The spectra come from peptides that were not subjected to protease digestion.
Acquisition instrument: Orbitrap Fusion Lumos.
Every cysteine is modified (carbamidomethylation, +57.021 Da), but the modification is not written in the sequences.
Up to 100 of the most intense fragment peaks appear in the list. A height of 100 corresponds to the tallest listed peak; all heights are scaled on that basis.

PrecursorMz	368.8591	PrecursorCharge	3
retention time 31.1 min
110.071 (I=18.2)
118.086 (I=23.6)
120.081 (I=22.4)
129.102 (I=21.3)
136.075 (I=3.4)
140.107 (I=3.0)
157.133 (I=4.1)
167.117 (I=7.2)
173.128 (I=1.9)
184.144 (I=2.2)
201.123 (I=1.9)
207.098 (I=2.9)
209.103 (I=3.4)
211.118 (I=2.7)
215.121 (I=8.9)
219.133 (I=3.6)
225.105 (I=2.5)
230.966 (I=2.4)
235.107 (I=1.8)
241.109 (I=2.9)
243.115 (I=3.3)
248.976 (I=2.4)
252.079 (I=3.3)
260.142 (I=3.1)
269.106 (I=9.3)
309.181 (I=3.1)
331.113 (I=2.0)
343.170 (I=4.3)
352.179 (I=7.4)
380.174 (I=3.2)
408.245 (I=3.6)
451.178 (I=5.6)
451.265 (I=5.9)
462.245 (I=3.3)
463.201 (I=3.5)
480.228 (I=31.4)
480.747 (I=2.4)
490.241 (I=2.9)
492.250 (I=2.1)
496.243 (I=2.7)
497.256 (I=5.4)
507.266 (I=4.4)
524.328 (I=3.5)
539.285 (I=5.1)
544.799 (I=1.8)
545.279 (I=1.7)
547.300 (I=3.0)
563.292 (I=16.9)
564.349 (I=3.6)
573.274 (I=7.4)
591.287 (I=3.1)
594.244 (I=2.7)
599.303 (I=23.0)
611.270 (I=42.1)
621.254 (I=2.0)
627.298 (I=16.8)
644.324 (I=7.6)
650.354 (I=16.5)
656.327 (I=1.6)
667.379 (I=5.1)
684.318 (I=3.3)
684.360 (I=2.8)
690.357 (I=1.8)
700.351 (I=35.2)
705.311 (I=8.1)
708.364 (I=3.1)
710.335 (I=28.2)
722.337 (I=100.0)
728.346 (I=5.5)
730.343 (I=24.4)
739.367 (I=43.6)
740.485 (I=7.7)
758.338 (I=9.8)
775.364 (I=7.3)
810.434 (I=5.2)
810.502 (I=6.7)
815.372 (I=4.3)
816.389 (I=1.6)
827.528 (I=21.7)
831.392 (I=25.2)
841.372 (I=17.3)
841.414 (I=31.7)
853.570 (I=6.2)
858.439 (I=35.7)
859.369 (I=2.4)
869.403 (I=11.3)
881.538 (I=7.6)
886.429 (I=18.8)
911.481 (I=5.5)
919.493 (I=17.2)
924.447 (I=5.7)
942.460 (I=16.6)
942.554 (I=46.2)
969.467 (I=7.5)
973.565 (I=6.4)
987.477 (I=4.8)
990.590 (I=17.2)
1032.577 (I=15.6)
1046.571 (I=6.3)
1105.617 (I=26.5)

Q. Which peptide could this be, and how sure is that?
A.
  KMHARDFTV (0.99)

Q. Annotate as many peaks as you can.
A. 722.337: b6-NH3, 739.367: b6, 858.439: a7, 480.228: int. HARD, 118.086: y1, 120.081: imm F, 886.429: b7, 110.071: imm H, 869.403: b7-NH3, 969.467: b8-H2O, 987.477: b8, 343.170: int. ARD, 219.133: y2, 243.115: b2-NH3, 380.174: b3-NH3, 260.142: b2, 708.364: y6, 490.241: int. ARDF, 496.243: int. MHAR, 201.123: y2-H2O, 690.357: y6-H2O

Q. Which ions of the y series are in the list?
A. y1, y2 and y6.

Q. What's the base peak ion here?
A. At m/z 722.337 the ion is b6-NH3, which denotes the first 6 residues (KMHARD), charge 1+ after loss of ammonia.